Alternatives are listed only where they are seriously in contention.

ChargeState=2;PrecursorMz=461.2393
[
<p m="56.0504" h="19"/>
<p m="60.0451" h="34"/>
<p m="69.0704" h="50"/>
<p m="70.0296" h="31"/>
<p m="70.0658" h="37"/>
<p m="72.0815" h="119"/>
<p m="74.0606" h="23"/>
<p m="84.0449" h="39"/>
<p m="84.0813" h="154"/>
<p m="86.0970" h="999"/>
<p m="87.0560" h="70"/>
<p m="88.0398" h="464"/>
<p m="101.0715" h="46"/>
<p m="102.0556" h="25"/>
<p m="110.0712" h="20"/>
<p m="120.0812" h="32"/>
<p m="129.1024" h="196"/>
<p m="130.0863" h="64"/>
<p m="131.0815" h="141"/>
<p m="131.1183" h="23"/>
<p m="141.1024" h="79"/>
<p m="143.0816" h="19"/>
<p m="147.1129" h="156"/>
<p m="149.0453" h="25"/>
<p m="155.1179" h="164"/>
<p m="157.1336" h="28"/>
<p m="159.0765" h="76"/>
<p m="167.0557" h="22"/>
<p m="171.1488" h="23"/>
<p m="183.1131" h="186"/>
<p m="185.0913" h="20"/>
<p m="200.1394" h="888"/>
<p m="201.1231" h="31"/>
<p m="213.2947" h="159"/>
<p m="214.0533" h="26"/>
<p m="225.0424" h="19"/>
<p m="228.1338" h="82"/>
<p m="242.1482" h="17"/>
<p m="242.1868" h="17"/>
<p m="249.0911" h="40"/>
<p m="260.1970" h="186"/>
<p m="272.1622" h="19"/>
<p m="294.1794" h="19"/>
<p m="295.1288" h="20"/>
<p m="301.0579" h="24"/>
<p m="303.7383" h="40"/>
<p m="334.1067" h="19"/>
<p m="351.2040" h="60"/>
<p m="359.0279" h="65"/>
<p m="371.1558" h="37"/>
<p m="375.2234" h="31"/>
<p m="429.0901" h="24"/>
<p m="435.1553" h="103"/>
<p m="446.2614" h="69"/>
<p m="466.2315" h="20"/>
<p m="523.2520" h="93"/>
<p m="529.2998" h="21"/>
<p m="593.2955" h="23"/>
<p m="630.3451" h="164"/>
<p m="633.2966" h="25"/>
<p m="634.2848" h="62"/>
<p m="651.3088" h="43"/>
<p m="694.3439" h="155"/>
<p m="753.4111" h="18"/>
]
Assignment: NITM(+15.99)ADLK (prob. 0.99)
Elemental formula: C38H68N10O14S
Monoisotopic mass: 920.4637 Da
Precursor mass error: +0.4 ppm
Explained intensity: 65%
Backbone bonds with an ion: 6 of 7
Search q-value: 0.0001
From protein: Phenylalanine--tRNA ligase alpha subunit (pheS, A0A3F3HGZ0)
Location: 226-233
Order not fixed by the main ion series: N1-I2
Ion assignments:
ion	m/z
Imm-L/I	86.0970
a2	200.1394
Imm-D	88.0398
y1-H2O	129.1024
y2	260.1970
y6-CH4SO	630.3451
y1	147.1129
y6	694.3439
Imm-K-NH3	84.0813
int(TM(+15.99)AD)	435.1553
b2	228.1338
a1	87.0560
y4	446.2614
y1-NH3	130.0863
int(TM(+15.99))	249.0911
y3	375.2234
y5	593.2955
Imm-T	74.0606
y5-CH4SO	529.2998
int(M(+15.99)AD)	334.1067
y2-H2O	242.1868

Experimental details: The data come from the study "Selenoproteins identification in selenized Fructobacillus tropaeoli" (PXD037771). Source organism: Fructobacillus tropaeoli. Sample conditions: strain: CRL 2034; material: cell-free extract; medium: MRSf; time: 24 h growth; extract: size-exclusion chromatography selenium peak fraction, trypsin digest. Peptides were produced with trypsin as the protease. MS2 spectra: HCD, acquired on Q Exactive HF.